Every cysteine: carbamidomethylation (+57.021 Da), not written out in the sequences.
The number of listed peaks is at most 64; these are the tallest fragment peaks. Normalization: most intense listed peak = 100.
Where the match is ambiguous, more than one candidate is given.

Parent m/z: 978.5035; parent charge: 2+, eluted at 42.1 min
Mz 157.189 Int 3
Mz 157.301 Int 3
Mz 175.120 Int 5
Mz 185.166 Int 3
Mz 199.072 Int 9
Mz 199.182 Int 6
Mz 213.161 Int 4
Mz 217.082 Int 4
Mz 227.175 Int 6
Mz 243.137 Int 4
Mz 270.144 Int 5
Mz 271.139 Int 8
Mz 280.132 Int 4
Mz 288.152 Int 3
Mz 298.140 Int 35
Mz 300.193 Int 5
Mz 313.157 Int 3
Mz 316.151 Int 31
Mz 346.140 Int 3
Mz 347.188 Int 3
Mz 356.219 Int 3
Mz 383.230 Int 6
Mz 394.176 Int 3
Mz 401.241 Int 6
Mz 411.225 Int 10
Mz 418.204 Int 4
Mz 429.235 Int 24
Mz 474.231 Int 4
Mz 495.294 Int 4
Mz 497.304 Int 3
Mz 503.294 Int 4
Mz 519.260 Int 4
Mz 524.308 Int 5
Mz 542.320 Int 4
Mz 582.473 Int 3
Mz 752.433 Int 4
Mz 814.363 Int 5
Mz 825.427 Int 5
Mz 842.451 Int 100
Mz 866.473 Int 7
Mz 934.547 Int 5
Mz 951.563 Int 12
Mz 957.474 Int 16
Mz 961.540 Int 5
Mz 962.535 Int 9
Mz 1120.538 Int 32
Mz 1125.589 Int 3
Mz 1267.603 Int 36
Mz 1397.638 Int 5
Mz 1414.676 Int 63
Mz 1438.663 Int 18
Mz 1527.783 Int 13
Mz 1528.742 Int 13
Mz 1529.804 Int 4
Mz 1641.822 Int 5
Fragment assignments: {"y1+": 175.120, "y4+": 503.294, "y7+": 842.451, "y8+": 957.474, "y9+": 1120.538, "y10+": 1267.603, "y11+": 1414.676, "b2+": 217.082, "b3+": 316.151, "b4+": 429.235, "b5+": 542.320, "y7-NH3+": 825.427, "b2-H2O+": 199.072, "b3-H2O+": 298.140, "b4-H2O+": 411.225, "b5-H2O+": 524.308, "a3+": 288.152, "a4+": 401.241, "internal VL-CO": 185.166, "internal LI-CO": 199.182, "internal VL": 213.161, "internal LI": 227.175, "internal SVL": 300.193}
Sequences that fit:
* ESVLIFFYDPNQNTLR [secure]
Intensity explained: 70%
Bonds covered: 10 of 15
Further peaks fit a co-eluting peptide: GVNFTPQNWVCFLCSK (2+), giving b3+ 271.139, y3+ 394.176, b5+ 519.260, y6+ 814.363, y11+ 1438.663

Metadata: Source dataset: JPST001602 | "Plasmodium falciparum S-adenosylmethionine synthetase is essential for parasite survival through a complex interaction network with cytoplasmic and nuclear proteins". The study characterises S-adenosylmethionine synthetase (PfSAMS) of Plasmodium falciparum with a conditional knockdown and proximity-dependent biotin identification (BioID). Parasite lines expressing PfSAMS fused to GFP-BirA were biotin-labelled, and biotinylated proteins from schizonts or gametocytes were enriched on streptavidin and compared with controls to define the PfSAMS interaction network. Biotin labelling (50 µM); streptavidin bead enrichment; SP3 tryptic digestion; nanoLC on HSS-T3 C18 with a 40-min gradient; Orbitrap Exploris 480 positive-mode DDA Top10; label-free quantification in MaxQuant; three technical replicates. Sample details: organism: Plasmodium falciparum; strain: NF54; extract: streptavidin pull-down of biotinylated proteins; method: nanoLC-MS/MS Orbitrap Exploris 480 DDA positive mode. Digested with trypsin. Acquired with HCD fragmentation.